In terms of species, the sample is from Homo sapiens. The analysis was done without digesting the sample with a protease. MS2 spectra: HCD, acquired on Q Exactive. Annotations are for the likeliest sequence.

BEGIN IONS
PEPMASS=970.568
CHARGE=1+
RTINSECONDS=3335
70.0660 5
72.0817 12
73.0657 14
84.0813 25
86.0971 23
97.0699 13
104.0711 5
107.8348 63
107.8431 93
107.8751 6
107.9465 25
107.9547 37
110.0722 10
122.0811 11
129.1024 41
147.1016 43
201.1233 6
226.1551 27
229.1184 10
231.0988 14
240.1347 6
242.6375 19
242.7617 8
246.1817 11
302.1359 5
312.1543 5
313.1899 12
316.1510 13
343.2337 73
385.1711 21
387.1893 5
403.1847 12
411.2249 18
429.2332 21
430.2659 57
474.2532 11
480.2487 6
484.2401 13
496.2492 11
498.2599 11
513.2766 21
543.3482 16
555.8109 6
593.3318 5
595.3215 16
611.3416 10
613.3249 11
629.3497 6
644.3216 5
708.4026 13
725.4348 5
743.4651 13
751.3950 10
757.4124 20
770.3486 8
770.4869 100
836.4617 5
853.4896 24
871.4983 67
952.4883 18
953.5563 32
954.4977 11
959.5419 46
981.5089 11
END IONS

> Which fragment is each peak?
770.4869 y7 | 513.2766 b5 | 725.4348 b7 | 853.4896 b8 | 496.2492 b5-NH3 | 595.3215 b6-NH3 | 708.4026 b7-NH3 | 836.4617 b8-NH3 | 953.5563 prec-NH3 | 72.0817 immonium V | 86.0971 immonium L/I

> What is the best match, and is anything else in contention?
AEVGRVLQV 0.98